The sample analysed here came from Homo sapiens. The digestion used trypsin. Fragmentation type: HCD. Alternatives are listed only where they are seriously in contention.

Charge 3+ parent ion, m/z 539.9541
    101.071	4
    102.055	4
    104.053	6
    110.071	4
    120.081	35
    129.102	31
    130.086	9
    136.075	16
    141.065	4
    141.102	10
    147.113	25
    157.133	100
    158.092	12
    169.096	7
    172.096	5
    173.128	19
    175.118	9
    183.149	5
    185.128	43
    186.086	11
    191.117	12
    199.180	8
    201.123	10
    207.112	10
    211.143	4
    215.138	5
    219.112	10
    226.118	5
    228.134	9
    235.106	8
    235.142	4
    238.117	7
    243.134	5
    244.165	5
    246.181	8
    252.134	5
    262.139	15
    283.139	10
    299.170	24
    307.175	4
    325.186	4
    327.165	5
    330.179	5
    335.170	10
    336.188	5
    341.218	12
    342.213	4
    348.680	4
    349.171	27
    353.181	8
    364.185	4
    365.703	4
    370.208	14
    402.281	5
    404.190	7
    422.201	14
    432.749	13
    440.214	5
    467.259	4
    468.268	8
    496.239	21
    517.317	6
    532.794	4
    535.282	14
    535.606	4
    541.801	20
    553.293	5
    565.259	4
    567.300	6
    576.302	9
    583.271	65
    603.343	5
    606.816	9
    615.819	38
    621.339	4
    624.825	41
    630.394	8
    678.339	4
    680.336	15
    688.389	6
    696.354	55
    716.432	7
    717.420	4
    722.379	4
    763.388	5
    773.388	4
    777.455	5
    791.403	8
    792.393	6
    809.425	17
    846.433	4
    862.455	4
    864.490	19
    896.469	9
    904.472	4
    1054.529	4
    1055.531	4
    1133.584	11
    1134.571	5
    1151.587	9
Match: ALNAPPGTSLISFSDK
Match confidence: very high
Not ruled out: none found
PTMs: none
Formula: C72H116N18O24
Calculated mass: 1616.8410 Da
Error: -0.3 ppm
Matched intensity: 67%
From protein: Alanine--glyoxylate aminotransferase (AGXT, P21549)
Location: 210-225
Neutral mass: 1616.840 Da
Peak labels: 147.113 (y1) | 262.139 (y2) | 349.171 (y3) | 496.239 (y4) | 583.271 (y5) | 696.354 (y6) | 348.680 (y6++) | 896.469 (y8) | 1054.529 (y10) | 1151.587 (y11) | 576.302 (y11++) | 624.825 (y12++) | 185.128 (b2) | 299.170 (b3) | 370.208 (b4) | 467.259 (b5) | 621.339 (b7) | 722.379 (b8) | 129.102 (y1-H2O) | 130.086 (y1-NH3) | 565.259 (y5-H2O) | 678.339 (y6-H2O) | 1133.584 (y11-H2O) | 1134.571 (y11-NH3) | 615.819 (y12-H2O++) | 353.181 (b4-NH3) | 791.403 (b9-H2O) | 792.393 (b9-NH3) | 157.133 (a2) | 342.213 (a4) | 809.425 (parent++) | 141.102 (int(AP-CO)) | 158.092 (int(NA-CO)) | 169.096 (int(AP)) | 173.128 (int(SL-CO)) | 186.086 (int(NA)) | 201.123 (int(SL)) | 207.112 (int(SF-CO)) | 228.134 (int(LN)) | 235.106 (int(SF)) | 252.134 (int(PPG)) | 283.139 (int(NAP)) | 440.214 (int(PPGTS)) | 553.293 (int(PPGTSL)) | 120.081 (F immonium) | 1055.531 (y10 13C)